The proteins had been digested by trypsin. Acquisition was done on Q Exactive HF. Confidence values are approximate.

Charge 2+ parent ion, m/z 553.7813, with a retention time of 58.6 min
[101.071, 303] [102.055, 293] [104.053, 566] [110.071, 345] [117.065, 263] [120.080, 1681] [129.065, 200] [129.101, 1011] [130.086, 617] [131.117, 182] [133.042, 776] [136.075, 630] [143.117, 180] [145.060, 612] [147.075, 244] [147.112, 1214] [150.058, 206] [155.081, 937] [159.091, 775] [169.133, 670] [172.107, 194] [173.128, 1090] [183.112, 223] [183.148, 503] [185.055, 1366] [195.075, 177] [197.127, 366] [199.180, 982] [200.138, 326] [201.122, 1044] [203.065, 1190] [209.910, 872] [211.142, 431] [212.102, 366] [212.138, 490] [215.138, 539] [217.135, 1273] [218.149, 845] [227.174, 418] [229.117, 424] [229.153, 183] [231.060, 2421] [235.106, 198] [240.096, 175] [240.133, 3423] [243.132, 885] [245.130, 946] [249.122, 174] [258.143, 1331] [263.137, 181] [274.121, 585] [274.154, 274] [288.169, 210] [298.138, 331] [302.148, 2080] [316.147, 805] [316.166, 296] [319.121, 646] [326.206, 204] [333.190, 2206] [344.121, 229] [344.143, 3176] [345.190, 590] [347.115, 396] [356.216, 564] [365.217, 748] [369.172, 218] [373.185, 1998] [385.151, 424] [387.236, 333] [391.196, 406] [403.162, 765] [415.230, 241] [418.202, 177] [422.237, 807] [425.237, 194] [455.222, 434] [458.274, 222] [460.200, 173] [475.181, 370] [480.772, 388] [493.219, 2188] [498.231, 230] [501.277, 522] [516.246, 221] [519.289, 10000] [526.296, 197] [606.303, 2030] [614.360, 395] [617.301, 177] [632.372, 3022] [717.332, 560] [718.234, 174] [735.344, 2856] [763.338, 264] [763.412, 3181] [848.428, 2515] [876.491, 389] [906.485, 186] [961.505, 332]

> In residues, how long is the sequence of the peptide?
It has 10 residues.

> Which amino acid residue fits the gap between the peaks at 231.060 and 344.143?
A difference of 113.083 is observed; it matches leucine or isoleucine (L/I), residue mass 113.084.

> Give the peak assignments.
104.053 is imm(M), 120.080 is imm(F), 129.101 is y1-H2O, 130.086 is y1-NH3, 147.112 is y1, 200.138 is y2-H2O, 201.122 is y2-NH3, 203.065 is a2, 218.149 is y2, 231.060 is b2, 302.148 is internal PGF, 316.147 is a3, 344.143 is b3, 365.217 is y3, 373.185 is internal PGFA, 415.230 is internal LPGF, 422.237 is y4, 475.181 is b4, 519.289 is y5, 632.372 is y6, 763.412 is y7, 876.491 is y8

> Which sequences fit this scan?
1) DDIMLPGFAK (99%)

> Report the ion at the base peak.
The peak at m/z 519.289 is the ion y5, which here means the last 5 residues (PGFAK), charge 1+.